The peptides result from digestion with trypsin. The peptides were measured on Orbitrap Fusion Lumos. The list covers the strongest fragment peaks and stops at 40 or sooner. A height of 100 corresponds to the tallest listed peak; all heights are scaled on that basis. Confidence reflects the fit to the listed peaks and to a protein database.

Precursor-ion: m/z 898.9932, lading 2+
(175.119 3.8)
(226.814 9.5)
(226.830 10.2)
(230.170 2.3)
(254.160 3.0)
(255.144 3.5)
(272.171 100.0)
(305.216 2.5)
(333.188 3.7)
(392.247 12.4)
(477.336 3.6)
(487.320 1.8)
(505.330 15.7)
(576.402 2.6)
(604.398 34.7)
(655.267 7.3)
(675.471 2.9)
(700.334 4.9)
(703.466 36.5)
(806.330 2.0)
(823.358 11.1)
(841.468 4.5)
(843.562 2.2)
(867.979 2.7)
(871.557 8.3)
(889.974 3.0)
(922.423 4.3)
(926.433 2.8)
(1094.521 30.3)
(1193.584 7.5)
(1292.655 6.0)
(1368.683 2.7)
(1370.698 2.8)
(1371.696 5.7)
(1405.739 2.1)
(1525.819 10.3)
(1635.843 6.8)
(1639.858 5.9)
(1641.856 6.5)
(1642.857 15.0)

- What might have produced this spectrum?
  1) (tmtpro)-SIVVPAPEAQNDPR (confident, 99%)

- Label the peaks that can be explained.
  175.119 (y1), 254.160 (y2-H2O), 255.144 (y2-NH3), 272.171 (y2), 305.216 (tag ion), 392.247 (b1), 477.336 (a2), 487.320 (b2-H2O), 505.330 (b2), 576.402 (a3), 604.398 (b3), 655.267 (internal PEAQND), 675.471 (a4), 700.334 (y6), 703.466 (b4), 843.562 (a6), 871.557 (b6), 926.433 (y8), 1094.521 (y10), 1193.584 (y11), 1292.655 (y12), 1405.739 (y13), 1525.819 (b12)